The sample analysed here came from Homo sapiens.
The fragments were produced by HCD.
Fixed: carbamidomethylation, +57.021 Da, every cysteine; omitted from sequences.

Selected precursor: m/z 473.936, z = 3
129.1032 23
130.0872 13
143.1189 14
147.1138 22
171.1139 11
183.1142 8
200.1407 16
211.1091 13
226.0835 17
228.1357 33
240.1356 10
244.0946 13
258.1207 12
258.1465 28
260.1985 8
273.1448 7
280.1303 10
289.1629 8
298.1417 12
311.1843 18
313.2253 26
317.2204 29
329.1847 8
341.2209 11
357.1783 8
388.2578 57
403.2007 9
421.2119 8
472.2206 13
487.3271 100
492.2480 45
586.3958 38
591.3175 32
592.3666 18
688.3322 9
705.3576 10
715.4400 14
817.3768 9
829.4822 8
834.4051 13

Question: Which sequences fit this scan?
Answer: KEYAVNEVVAGIK
ID confidence: 99%

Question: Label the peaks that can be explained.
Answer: y1-H2O at 129.1032; y1-NH3 at 130.0872; internal AV-CO at 143.1189; y1 at 147.1138; internal AV at 171.1139; b3(2+) at 211.1091; internal NE-H2O at 226.0835; internal VAG at 228.1357; b2-H2O at 240.1356; internal NE at 244.0946; b2 at 258.1465; y2 at 260.1985; y3 at 317.2204; internal VAGI at 341.2209; y4 at 388.2578; b3-H2O at 403.2007; b3 at 421.2119; y5 at 487.3271; b4 at 492.2480; y6 at 586.3958; b5 at 591.3175; b6-NH3 at 688.3322; b6 at 705.3576; y7 at 715.4400; b7-NH3 at 817.3768; y8 at 829.4822; b7 at 834.4051

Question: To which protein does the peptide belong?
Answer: Mortality factor 4-like protein 1 (MORF4L1, Q9UBU8), residues 249 to 261 (not unique: other genes encoding it, 1).